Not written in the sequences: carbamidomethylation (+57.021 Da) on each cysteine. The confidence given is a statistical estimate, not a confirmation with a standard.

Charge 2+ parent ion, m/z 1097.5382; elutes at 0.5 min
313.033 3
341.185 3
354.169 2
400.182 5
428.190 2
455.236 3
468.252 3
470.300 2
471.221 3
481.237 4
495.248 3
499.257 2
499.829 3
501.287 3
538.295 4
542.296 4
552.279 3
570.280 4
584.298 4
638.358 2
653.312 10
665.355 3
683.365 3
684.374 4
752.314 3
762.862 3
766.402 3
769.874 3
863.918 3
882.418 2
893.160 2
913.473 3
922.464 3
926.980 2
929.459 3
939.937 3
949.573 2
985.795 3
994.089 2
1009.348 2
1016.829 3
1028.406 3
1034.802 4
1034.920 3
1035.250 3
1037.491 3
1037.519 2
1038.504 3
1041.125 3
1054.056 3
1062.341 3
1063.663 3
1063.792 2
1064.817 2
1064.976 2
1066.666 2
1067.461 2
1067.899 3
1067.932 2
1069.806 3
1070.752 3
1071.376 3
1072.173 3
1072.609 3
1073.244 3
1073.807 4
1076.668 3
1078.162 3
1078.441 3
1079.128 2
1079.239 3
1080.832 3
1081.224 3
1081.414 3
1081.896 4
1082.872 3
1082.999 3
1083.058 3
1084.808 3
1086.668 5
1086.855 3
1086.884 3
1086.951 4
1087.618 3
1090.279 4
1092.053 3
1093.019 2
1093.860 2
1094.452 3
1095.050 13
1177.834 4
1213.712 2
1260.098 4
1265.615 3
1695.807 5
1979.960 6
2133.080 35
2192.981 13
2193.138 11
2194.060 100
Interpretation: VDGAGVALDMDLDGVIDLYDK (high)
Chemical formula: C95H152N22O35S; Mass error: +4.9 ppm; Share of listed intensity explained: 34%; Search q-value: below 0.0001
Peak annotations: 400.182 = b5, 481.237 = b6-H2O, 499.257 = b6, 538.295 = y4, 542.296 = a7, 552.279 = b7-H2O, 570.280 = b7, 653.312 = y5, 665.355 = b8-H2O, 683.365 = b8, 766.402 = y6, 1037.519 = y9, 1265.615 = y11, 1695.807 = y15, 1979.960 = y19, 2194.060 = precursor

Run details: The sample was taken from Chryseobacterium nematophagum. The sample: material: culture supernatant (secreted proteins); time: overnight culture; extract: TCA precipitation. The protease here was trypsin. Instrument of acquisition: timsTOF HT.